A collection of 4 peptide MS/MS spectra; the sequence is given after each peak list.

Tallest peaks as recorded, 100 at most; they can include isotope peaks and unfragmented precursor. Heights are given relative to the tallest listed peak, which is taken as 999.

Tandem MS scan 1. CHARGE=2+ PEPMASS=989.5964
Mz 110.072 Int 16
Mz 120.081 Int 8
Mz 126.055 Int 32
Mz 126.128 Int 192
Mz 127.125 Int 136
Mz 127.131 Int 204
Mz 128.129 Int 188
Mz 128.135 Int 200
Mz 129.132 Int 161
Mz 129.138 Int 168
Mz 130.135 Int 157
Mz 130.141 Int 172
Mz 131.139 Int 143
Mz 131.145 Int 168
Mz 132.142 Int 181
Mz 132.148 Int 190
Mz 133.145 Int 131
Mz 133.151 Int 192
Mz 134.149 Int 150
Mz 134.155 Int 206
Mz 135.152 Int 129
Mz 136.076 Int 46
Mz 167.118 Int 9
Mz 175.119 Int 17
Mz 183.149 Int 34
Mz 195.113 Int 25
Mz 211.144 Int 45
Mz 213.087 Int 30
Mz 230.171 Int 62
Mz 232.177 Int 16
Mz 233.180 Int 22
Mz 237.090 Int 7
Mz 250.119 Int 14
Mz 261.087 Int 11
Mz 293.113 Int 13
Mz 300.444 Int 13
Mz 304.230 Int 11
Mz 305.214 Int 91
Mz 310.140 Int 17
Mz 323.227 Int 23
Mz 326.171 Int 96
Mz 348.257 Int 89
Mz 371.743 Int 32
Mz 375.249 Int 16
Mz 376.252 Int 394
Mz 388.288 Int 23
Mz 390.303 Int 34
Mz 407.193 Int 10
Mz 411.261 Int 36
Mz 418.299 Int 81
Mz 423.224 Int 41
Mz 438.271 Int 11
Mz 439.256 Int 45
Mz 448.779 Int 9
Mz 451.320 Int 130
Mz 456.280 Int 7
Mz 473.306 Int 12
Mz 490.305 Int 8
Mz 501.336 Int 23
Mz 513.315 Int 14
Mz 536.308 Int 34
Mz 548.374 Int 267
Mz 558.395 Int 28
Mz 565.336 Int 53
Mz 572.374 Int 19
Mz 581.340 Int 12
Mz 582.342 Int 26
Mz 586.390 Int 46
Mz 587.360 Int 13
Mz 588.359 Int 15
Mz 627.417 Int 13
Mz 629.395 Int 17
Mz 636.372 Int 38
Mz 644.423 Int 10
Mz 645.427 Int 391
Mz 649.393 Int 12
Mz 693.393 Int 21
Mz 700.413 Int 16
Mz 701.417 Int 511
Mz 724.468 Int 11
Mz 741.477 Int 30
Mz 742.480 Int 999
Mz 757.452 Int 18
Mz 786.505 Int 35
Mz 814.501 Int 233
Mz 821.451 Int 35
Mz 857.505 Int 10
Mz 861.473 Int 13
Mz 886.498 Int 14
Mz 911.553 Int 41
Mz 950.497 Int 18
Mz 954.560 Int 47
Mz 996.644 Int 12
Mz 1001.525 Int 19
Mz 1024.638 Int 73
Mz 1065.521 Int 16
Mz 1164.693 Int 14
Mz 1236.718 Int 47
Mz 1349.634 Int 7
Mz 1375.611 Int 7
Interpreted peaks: {"451.320": "y1", "548.374": "y2", "645.427": "y3", "742.480": "y4", "857.505": "y5", "954.560": "y6", "1164.693": "y8", "376.252": "b1", "473.306": "b2", "586.390": "b3", "701.417": "b4", "814.501": "b5", "911.553": "b6", "1024.638": "b7", "1236.718": "b9", "627.417": "y3-H2O", "724.468": "y4-H2O", "348.257": "a1", "558.395": "a3", "786.505": "a5", "996.644": "a7", "167.118": "int. PP-CO", "183.149": "int. PL-CO", "195.113": "int. PP", "211.144": "int. PL", "213.087": "int. PD", "310.140": "int. PDP", "326.171": "int. PLD", "407.193": "int. PDPP", "423.224": "int. PIPD", "439.256": "int. PLDI", "536.308": "int. PLDIP", "649.393": "int. PLDIPI", "305.214": "intact tag", "126.128": "reporter", "127.125": "reporter", "127.131": "reporter", "128.129": "reporter", "128.135": "reporter", "129.132": "reporter", "129.138": "reporter", "130.135": "reporter", "130.141": "reporter", "131.139": "reporter", "131.145": "reporter", "132.142": "reporter", "132.148": "reporter", "133.145": "reporter", "133.151": "reporter", "134.149": "reporter", "134.155": "reporter", "135.152": "reporter"}
Sequence: (tmtpro)-APLDIPIPDPPPK(tmtpro)
Assignment confidence: secure
Calculated monoisotopic mass: 1977.1796 Da | Protein: Proteasome activator complex subunit 2 (PSME2, Q9UL46)

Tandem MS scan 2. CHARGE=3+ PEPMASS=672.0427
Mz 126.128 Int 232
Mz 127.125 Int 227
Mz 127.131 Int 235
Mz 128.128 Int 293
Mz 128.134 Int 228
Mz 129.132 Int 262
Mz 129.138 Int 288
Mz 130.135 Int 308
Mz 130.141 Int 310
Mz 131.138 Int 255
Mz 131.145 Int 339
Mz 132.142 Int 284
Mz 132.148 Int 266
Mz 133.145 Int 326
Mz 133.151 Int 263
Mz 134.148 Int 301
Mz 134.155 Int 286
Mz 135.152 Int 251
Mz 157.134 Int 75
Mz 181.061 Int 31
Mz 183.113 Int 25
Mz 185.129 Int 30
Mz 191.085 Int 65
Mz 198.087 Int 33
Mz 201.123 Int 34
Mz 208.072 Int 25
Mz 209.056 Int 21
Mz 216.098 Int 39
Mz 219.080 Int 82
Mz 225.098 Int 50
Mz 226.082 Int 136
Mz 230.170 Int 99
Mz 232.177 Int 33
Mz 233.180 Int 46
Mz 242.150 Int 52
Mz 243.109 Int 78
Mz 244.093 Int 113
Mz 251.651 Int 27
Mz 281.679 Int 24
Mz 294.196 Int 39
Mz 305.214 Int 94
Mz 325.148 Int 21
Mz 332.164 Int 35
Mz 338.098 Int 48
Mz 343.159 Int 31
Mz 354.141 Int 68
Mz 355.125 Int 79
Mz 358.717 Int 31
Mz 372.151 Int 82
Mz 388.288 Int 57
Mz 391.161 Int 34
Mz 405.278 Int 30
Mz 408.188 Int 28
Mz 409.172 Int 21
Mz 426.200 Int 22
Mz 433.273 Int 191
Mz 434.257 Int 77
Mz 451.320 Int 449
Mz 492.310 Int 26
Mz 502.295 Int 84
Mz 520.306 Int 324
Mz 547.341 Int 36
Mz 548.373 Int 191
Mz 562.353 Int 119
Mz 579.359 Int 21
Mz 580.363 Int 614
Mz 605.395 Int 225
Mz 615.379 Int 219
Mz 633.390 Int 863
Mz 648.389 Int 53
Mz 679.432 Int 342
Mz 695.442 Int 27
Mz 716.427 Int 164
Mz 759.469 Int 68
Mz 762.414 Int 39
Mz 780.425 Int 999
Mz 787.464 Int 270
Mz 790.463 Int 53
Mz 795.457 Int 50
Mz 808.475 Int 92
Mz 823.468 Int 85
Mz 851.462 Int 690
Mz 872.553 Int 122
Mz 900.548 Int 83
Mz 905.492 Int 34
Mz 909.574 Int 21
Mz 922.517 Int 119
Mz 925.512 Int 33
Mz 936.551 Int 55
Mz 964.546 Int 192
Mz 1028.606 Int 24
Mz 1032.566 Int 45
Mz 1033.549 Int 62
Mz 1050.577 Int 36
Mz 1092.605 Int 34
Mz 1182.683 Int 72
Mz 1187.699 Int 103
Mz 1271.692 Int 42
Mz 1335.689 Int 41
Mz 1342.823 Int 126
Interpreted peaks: {"451.320": "y1", "580.363": "y2", "679.432": "y3", "808.475": "y4", "922.517": "y5", "1050.577": "y6", "433.273": "b1", "520.306": "b2", "633.390": "b3", "780.425": "b4", "851.462": "b5", "964.546": "b6", "1092.605": "b7", "1335.689": "b9", "562.353": "y2-H2O", "281.679": "y2-H2O++", "790.463": "y4-H2O", "905.492": "y5-NH3", "1032.566": "y6-H2O", "1033.549": "y6-NH3", "502.295": "b2-H2O", "615.379": "b3-H2O", "716.427": "b4-CH4SO", "762.414": "b4-H2O", "787.464": "b5-CH4SO", "900.548": "b6-CH4SO", "1028.606": "b7-CH4SO", "1271.692": "b9-CH4SO", "405.278": "a1", "492.310": "a2", "605.395": "a3", "823.468": "a5", "936.551": "a6", "157.134": "int. AI-CO", "183.113": "int. SI-H2O", "185.129": "int. AI", "191.085": "int. M(ox)A-CO", "201.123": "int. SI", "216.098": "int. NE-CO", "219.080": "int. M(ox)A", "226.082": "int. NE-H2O", "242.150": "int. IQ", "243.109": "int. QN", "244.093": "int. NE", "332.164": "int. IM(ox)A", "343.159": "int. NEV", "354.141": "int. QNE-H2O", "372.151": "int. QNE", "305.214": "intact tag", "126.128": "reporter", "127.125": "reporter", "127.131": "reporter", "128.128": "reporter", "128.134": "reporter", "129.132": "reporter", "129.138": "reporter", "130.135": "reporter", "130.141": "reporter", "131.138": "reporter", "131.145": "reporter", "132.142": "reporter", "132.148": "reporter", "133.145": "reporter", "133.151": "reporter", "134.148": "reporter", "134.155": "reporter", "135.152": "reporter"}
Sequence: (tmtpro)-QSIM(ox)AIQNEVEK(tmtpro)
Assignment confidence: secure
Calculated monoisotopic mass: 2013.1062 Da | Protein: Alpha-actinin-2 (ACTN2, P35609)

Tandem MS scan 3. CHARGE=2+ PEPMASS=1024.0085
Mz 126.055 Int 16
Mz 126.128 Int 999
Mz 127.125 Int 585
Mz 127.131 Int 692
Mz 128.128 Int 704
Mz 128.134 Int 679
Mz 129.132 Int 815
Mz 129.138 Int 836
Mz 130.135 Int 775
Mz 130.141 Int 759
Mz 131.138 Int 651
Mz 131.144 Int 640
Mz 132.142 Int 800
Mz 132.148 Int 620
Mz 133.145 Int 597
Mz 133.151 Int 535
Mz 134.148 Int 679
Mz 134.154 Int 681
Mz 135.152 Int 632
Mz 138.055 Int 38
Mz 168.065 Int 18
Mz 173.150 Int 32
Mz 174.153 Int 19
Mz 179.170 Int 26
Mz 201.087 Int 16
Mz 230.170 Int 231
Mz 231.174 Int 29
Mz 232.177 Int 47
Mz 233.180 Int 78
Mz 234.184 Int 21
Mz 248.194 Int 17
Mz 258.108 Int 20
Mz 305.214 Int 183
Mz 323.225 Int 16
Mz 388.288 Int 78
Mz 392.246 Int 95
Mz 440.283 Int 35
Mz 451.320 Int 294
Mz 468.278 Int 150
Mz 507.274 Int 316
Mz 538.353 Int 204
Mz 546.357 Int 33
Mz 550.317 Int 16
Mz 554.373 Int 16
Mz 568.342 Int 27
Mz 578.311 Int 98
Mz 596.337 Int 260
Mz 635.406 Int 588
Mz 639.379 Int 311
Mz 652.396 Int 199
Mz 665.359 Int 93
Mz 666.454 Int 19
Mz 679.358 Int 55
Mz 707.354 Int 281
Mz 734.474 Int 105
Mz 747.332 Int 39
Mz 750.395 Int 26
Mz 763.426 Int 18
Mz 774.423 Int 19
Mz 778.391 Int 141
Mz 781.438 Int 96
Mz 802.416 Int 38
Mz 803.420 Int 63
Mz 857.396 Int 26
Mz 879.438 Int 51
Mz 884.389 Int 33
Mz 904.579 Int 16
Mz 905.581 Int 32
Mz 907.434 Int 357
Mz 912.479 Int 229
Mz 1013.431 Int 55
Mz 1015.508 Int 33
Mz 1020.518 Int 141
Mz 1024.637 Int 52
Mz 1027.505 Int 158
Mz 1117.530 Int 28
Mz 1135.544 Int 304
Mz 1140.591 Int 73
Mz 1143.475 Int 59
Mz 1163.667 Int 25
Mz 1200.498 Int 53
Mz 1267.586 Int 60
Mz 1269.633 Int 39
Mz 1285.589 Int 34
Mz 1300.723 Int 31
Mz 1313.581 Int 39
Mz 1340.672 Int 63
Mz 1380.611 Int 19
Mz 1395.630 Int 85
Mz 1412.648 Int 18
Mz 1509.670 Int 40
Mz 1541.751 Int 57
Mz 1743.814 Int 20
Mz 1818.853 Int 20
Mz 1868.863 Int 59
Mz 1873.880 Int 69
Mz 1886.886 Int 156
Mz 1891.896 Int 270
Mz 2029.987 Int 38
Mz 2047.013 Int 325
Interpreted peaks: {"451.320": "y1", "538.353": "y2", "652.396": "y3", "781.438": "y4", "912.479": "y5", "1027.505": "y6", "1140.591": "y7", "1269.633": "y8", "1340.672": "y9", "392.246": "b1", "507.274": "b2", "578.311": "b3", "707.354": "b4", "778.391": "b5", "907.434": "b6", "1020.518": "b7", "1135.544": "b8", "1395.630": "b10", "1509.670": "b11", "763.426": "y4-H2O", "1117.530": "b8-H2O", "550.317": "a3", "679.358": "a4", "750.395": "a5", "879.438": "a6", "1015.508": "precursor-NH3++", "2047.013": "precursor", "201.087": "int. AE", "305.214": "intact tag", "126.128": "reporter", "127.125": "reporter", "127.131": "reporter", "128.128": "reporter", "128.134": "reporter", "129.132": "reporter", "129.138": "reporter", "130.135": "reporter", "130.141": "reporter", "131.138": "reporter", "131.144": "reporter", "132.142": "reporter", "132.148": "reporter", "133.145": "reporter", "133.151": "reporter", "134.148": "reporter", "134.154": "reporter", "135.152": "reporter"}
Sequence: (tmtpro)-SDAEAEIDMENSK(tmtpro)
Assignment confidence: secure
Calculated monoisotopic mass: 2046.0072 Da | Protein: Talin-2 (TLN2, Q9Y4G6)

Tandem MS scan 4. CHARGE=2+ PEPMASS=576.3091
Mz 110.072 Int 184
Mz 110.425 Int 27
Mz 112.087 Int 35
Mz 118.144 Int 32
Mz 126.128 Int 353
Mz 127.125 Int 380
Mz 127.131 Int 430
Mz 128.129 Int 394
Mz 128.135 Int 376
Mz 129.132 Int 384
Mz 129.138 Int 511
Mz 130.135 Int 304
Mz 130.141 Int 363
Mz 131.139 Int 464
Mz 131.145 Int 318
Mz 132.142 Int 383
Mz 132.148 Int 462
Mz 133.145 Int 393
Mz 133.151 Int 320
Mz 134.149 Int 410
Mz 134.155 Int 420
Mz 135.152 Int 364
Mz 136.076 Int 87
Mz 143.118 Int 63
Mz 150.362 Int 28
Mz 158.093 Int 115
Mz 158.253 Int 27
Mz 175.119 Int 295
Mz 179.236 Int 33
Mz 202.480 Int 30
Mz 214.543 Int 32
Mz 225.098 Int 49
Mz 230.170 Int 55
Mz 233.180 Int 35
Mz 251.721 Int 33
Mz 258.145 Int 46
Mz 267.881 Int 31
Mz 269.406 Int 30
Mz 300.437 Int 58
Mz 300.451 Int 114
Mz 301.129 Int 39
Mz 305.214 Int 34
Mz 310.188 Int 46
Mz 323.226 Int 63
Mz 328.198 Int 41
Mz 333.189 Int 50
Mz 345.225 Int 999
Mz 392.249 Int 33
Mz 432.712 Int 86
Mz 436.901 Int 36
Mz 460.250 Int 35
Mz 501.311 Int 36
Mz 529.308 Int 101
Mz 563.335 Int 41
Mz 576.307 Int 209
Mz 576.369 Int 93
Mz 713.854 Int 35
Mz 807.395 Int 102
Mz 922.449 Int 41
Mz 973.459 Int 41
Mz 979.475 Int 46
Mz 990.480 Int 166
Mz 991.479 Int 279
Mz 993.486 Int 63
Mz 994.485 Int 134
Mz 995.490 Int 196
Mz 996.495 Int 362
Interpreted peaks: {"175.119": "y1", "345.225": "y3", "460.250": "y4", "392.249": "b1", "529.308": "b2", "807.395": "b4", "432.712": "b5++", "158.093": "y1-NH3", "328.198": "y3-NH3", "501.311": "a2", "576.307": "precursor++", "301.129": "int. HY", "110.072": "imm. H", "112.087": "imm. R-NH3", "136.076": "imm. Y", "305.214": "intact tag", "126.128": "reporter", "127.125": "reporter", "127.131": "reporter", "128.129": "reporter", "128.135": "reporter", "129.132": "reporter", "129.138": "reporter", "130.135": "reporter", "130.141": "reporter", "131.139": "reporter", "131.145": "reporter", "132.142": "reporter", "132.148": "reporter", "133.145": "reporter", "133.151": "reporter", "134.149": "reporter", "134.155": "reporter", "135.152": "reporter"}
Sequence: (tmtpro)-SHYDGIR
Assignment confidence: secure
Calculated monoisotopic mass: 1150.6056 Da | Protein: Striatin-4 (STRN4, Q9NRL3)

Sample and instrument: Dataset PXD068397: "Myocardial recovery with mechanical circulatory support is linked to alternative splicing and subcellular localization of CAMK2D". Source species: Homo sapiens. Protein cleavage by trypsin. Measurements were performed with Q Exactive HF-X as the instrument. These are deconvoluted peaks, so an ion of higher charge, the precursor included, can appear at its 1+ m/z.